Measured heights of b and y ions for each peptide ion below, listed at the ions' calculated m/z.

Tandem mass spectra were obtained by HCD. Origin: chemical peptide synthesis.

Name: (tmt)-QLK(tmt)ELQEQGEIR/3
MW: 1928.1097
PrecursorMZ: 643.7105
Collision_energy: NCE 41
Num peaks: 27
175.119 789 y1+
288.203 999 y2+
358.229 440 b1+
414.789 190 b3++
417.246 20 y3+
471.313 190 b2+
474.267 110 y4+
479.310 689 b4++
535.852 370 b5++
599.882 539 b6++
602.326 290 y5+
664.403 420 b7++
728.432 300 b8++
729.909 170 y10++
731.368 150 y6+
756.943 360 b9++
786.451 270 y11++
821.464 380 b10++
828.571 20 b3+
859.427 170 y7+
878.006 170 b11++
957.613 60 b4+
972.511 220 y8+
1070.697 20 b5+
1101.553 200 y9+
1327.799 20 b7+
1458.811 20 y10+

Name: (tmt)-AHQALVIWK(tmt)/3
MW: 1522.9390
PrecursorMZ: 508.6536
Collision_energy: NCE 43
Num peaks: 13
219.637 50 b2++
283.666 999 b3++
301.207 90 b1+
319.185 819 b4++
375.727 80 b5++
376.276 270 y1+
438.266 350 b2+
562.355 260 y2+
566.325 80 b3+
637.362 100 b4+
675.439 90 y3+
750.446 40 b5+
774.508 30 y4+

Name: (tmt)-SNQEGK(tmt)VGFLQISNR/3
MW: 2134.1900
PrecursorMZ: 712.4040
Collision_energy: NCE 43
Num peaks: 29
175.119 999 y1+
289.162 140 y2+
317.202 539 b1+
376.194 330 y3+
431.245 370 b2+
489.278 230 y4+
551.816 569 b6++
559.304 360 b3+
601.351 200 b7++
617.337 160 y5+
629.861 509 b8++
688.346 270 b4+
695.922 30 y10++
703.396 500 b9++
724.433 140 y11++
730.421 180 y6+
745.368 140 b5+
759.938 220 b10++
788.954 50 y12++
823.967 190 b11++
852.983 30 y13++
877.489 80 y7+
910.005 30 y14++
934.510 380 y8+
981.046 70 b14++
1033.579 200 y9+
1102.626 30 b6+
1447.858 30 y11+
1576.901 20 y12+

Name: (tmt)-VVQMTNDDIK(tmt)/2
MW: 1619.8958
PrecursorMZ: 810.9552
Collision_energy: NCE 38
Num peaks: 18
329.239 988 b1+
376.276 677 y1+
428.307 577 b2+
489.360 999 y2+
556.366 555 b3+
604.387 433 y3+
687.406 244 b4+
719.414 100 y4+
788.454 133 b5+
833.457 122 y5+
902.497 55 b6+
934.504 211 y6+
1017.524 166 b7+
1065.545 144 y7+
1132.551 311 b8+
1193.603 89 y8+
1245.635 55 b9+
1292.672 155 y9+

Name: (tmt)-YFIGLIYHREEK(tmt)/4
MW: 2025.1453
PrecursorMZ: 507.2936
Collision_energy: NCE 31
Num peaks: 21
309.845 30 y5+++
364.200 90 y6+++
376.276 50 y1+
393.234 130 b1+
395.735 60 y4++
401.894 100 y7+++
439.589 40 y8+++
458.596 80 y9+++
464.264 310 y5++
505.318 20 y2+
540.302 500 b2+
545.796 999 y6++
602.338 719 y7++
634.361 30 y3+
653.386 90 b3+
658.880 180 y8++
687.391 669 y9++
710.407 519 b4+
743.933 20 y10++
823.492 290 b5+
936.576 40 b6+

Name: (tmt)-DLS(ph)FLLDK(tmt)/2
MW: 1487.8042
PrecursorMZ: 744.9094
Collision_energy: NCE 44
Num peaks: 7
345.197 999 b1+
376.276 909 y1+
458.281 200 b2+
491.303 260 y2+
604.387 220 y3+
717.471 90 y4+
864.539 50 y5+

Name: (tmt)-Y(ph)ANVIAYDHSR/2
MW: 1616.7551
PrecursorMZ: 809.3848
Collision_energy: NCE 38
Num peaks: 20
175.119 410 y1+
262.151 90 y2+
399.210 999 y3+
473.200 260 b1+
514.237 70 y4+
544.237 50 b2+
658.280 170 b3+
677.300 40 y5+
678.813 40 b9++
748.337 120 y6+
757.348 260 b4+
861.421 70 y7+
870.432 190 b5+
941.469 100 b6+
960.490 50 y8+
1074.533 50 y9+
1104.533 50 b7+
1145.570 90 y10+
1219.560 150 b8+
1443.651 60 b10+

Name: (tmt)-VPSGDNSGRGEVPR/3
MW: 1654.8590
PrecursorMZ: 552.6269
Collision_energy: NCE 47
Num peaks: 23
175.119 639 y1+
272.172 470 y2+
329.239 999 b1+
357.206 20 y6++
371.240 320 y3+
385.717 40 y7++
426.291 20 b2+
429.233 70 y8++
486.254 729 y9++
500.283 50 y4+
513.323 90 b3+
543.768 60 y10++
550.288 20 b9++
557.304 370 y5+
570.345 70 b4+
572.279 30 y11++
578.799 10 b10++
615.795 40 y12++
643.320 110 b11++
664.321 190 y13++
685.372 120 b5+
799.415 20 b6+
971.502 20 y9+

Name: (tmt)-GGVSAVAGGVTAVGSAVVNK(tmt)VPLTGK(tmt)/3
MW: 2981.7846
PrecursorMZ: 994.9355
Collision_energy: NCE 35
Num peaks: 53
287.192 20 b1+
344.213 50 b2+
376.276 70 y1+
433.297 110 y2+
443.282 110 b3+
530.314 130 b4+
534.345 100 y3+
600.908 30 y7++
601.351 240 b5+
647.429 30 y4+
657.929 70 y8++
700.419 310 b6+
707.463 100 y9++
744.482 999 y5+
756.997 60 y10++
771.456 210 b7+
792.516 30 y11++
828.478 110 b8+
836.032 20 y12++
843.550 170 y6+
864.543 90 y13++
885.499 200 b9+
914.077 40 y14++
949.596 40 y15++
984.568 220 b10+
1000.119 60 y16++
1049.654 20 y17++
1070.628 300 b20++
1078.164 30 y18++
1085.615 100 b11+
1106.675 150 y19++
1120.162 290 b21++
1142.194 80 y20++
1156.652 100 b12+
1191.728 30 y21++
1200.808 70 y7+
1225.231 20 b23++
1227.246 20 y22++
1255.721 140 b13+
1270.762 30 y23++
1275.755 20 b24++
1312.742 40 b14+
1314.851 120 y8+
1399.774 30 b15+
1470.811 40 b16+
1512.988 40 y10+
1569.880 50 b17+
1584.025 20 y11+
1668.948 40 b18+
1671.057 30 y12+
1728.078 70 y13+
1782.991 30 b19+
1827.147 20 y14+

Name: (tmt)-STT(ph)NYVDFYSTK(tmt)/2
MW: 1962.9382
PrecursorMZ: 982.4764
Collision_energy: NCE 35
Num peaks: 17
317.202 410 b1+
376.276 689 y1+
418.250 320 b2+
477.323 390 y2+
564.355 649 y3+
599.264 30 b3+
713.307 60 b4+
727.419 390 y4+
874.487 999 y5+
876.370 90 b5+
989.514 599 y6+
1088.583 350 y7+
1090.466 130 b7+
1237.534 30 b8+
1251.646 180 y8+
1365.689 310 y9+
1400.597 40 b9+

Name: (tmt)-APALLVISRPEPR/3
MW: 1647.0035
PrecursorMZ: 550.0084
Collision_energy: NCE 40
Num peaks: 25
175.119 330 y1+
272.172 999 y2+
301.207 260 b1+
371.204 10 y6++
398.260 20 b2+
469.297 230 b3+
477.280 10 y8++
498.267 160 y4+
575.879 70 b9++
582.381 450 b4+
590.364 20 y10++
624.406 20 b10++
625.883 10 y11++
674.409 220 y12++
688.927 300 b11++
695.465 300 b5+
737.453 20 b12++
741.400 30 y6+
794.534 110 b6+
854.484 30 y7+
907.618 20 b7+
953.553 30 y8+
1066.637 20 y9+
1179.721 10 y10+
1250.758 10 y11+

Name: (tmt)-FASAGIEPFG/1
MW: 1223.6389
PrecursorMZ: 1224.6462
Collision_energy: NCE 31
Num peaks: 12
223.108 70 y2+
320.160 160 y3+
377.239 230 b1+
448.276 280 b2+
449.203 20 y4+
535.308 330 b3+
606.345 310 b4+
663.366 789 b5+
776.450 639 b6+
905.493 999 b7+
1002.546 40 b8+
1149.614 50 b9+

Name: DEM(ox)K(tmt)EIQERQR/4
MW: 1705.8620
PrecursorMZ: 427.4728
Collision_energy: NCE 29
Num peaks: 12
175.119 170 y1+
230.143 50 y3++
245.077 160 b2+
303.178 30 y2+
358.694 180 y5++
375.189 90 b4++
392.112 40 b3+
415.236 500 y6++
439.260 999 y8+++
479.757 639 y7++
488.271 859 y9+++
531.286 50 y10+++